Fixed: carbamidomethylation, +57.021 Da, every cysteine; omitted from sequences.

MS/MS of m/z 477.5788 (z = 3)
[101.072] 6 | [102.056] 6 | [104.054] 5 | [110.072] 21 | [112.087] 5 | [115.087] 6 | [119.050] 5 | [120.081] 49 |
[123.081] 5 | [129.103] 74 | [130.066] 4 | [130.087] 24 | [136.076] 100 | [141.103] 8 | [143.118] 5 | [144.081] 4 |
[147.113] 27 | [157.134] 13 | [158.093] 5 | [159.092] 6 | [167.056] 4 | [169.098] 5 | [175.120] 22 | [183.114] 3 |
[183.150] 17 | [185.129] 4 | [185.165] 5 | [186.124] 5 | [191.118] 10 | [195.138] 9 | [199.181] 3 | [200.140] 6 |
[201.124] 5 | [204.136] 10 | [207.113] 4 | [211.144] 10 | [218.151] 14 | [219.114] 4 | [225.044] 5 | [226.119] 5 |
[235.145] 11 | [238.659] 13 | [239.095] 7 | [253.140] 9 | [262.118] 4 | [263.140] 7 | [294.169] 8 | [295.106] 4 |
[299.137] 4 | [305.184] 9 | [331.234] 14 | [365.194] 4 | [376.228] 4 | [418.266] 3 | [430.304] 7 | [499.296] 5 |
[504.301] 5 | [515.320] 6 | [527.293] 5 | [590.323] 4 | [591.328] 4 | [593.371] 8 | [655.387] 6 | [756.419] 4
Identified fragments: 147.113 y1, 218.151 y2, 331.234 y3, 430.304 y4, 593.371 y5, 129.103 y1-H2O, 130.087 y1-NH3, 200.140 y2-H2O, 201.124 y2-NH3, 136.076 imm. Y
Suggested sequence: DDKTNTYYVLAK (very high, 99%)
Molecular formula: C64H99N15O22 | Calculated mass: 1429.7089 Da | Error: +4.0 ppm | Share of listed intensity explained: 41% | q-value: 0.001 | Source protein: Lipoprotein (NITMOv2_3178, A0A0K2GG27) | Measured neutral mass: 1429.715 Da | Residues the ladder does not order: D1-Y7

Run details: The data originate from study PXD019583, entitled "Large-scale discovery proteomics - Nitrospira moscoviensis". Sample organism: Nitrospira moscoviensis. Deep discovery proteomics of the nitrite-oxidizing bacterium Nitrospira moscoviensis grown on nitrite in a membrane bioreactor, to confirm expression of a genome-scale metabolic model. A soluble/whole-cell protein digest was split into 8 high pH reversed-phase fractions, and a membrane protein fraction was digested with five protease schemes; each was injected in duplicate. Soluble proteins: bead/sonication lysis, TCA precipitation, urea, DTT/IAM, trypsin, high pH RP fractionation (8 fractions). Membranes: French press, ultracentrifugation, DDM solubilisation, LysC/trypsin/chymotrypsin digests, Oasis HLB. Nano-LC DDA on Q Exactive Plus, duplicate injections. Conditions of this sample: strain: M-1; genome: NZ_CP011801.1; material: cells; medium: NOB mineral salts medium with nitrite; setting: membrane bioreactor, steady state; extract: membrane protein fraction (DDM solubilised). enzyme=trypsin.